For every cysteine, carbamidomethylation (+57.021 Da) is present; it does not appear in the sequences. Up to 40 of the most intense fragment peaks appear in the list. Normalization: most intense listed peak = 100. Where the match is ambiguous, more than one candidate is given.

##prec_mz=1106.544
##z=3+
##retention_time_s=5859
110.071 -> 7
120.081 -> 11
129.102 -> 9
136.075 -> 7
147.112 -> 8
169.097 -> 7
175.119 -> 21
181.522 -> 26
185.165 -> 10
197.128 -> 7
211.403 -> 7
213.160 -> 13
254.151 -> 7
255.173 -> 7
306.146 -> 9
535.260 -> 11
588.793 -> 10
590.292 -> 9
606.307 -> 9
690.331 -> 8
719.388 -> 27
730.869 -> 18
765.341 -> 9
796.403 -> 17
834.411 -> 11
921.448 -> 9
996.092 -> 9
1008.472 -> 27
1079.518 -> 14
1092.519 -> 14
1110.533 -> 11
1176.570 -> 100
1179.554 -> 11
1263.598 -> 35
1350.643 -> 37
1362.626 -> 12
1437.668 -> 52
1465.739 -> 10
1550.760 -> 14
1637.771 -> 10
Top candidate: VISPDFHPASASLSSLASLSSSPASSDLASLCR (probable, 90%)
Modified residues: only the fixed ones; Calculated monoisotopic mass: 3316.6245 Da; Matched intensity: 70%; Cleavages seen: 16 of 32; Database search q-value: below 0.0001; Taxon: Toxoplasma gondii; Measured neutral mass: 3316.610 Da
Assignments:
175.119 y1
535.260 y4
606.307 y5
719.388 y6
834.411 y7
921.448 y8
1008.472 y9
1079.518 y10
1176.570 y11
588.793 y11²⁺
1263.598 y12
1350.643 y13
1437.668 y14
1550.760 y15
1637.771 y16
213.160 b2
796.403 b7
185.165 a2
169.097 int(PA)
110.071 Imm-H
120.081 Imm-F

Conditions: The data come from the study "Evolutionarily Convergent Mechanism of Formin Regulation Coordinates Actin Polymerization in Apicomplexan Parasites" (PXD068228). Taxon: Toxoplasma gondii ME49. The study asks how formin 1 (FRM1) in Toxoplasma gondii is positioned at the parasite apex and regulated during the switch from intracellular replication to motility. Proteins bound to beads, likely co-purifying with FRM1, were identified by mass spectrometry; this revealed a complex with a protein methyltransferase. The sample: strain: ME49; extract: in-gel tryptic digest. Digestion protease: trypsin. Instrument for these spectra: Orbitrap Eclipse.